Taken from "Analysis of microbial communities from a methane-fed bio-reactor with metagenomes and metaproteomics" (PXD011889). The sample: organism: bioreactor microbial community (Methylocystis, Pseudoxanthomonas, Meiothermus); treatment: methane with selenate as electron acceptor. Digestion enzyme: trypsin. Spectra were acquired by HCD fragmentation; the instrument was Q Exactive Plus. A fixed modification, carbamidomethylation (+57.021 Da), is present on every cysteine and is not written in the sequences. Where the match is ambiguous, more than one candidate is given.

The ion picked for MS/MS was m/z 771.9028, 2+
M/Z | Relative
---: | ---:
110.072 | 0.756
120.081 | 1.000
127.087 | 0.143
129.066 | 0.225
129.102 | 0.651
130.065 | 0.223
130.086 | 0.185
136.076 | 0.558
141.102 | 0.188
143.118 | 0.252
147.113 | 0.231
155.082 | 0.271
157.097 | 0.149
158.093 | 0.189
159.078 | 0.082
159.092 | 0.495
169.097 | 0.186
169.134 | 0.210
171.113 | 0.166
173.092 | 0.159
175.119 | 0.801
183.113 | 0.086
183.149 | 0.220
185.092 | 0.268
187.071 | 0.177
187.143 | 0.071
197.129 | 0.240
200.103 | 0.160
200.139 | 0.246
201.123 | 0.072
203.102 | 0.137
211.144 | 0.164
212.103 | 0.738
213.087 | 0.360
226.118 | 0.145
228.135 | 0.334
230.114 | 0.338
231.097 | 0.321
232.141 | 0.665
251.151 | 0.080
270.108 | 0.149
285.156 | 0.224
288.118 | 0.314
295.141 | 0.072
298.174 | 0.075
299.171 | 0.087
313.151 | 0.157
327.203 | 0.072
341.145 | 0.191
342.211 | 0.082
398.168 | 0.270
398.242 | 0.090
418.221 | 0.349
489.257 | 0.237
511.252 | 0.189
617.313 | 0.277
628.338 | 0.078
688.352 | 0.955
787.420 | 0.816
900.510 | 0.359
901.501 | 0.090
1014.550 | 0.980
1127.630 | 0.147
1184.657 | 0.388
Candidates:
1) GATEGINLVAQAWGR 99%
Molecular formula: C67H107N21O21 | Intensity explained: 66% | Backbone bonds with an ion: 13 of 14 | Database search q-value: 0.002 | Protein match: Cysteine desulfurase (LMG27198_24450, A0A9W6GV16) | Residues: 439-453 | Precursor neutral mass: 1541.791 Da
Peak assignments:
  1014.550 y9+
  688.352 y6+
  787.420 y7+
  175.119 y1+
  212.103 b3-H2O+
  232.141 y2+
  159.092 immonium W
  1184.657 y11+
  213.087 int. TE-H2O
  900.510 y8+
  418.221 y3+
  230.114 b3+
  228.135 int. IN
  231.097 int. TE
  288.118 int. TEG
  617.313 y5+
  155.082 int. AT-H2O
  398.168 b5-H2O+
  143.118 int. GI-CO
  200.139 int. IN-CO
  489.257 y4+
  129.066 b2+
  285.156 int. GIN
  341.145 b4-H2O+
  158.093 y1-NH3+
  511.252 b6-H2O+
  187.071 int. EG
  171.113 int. GI
  200.103 int. AQ
  173.092 int. AT
  270.108 int. TEG-H2O
  1127.630 y10+
  203.102 int. TE-CO
  398.242 int. GINL
  299.171 int. VAQ
  159.078 int. EG-CO
  327.203 int. NLV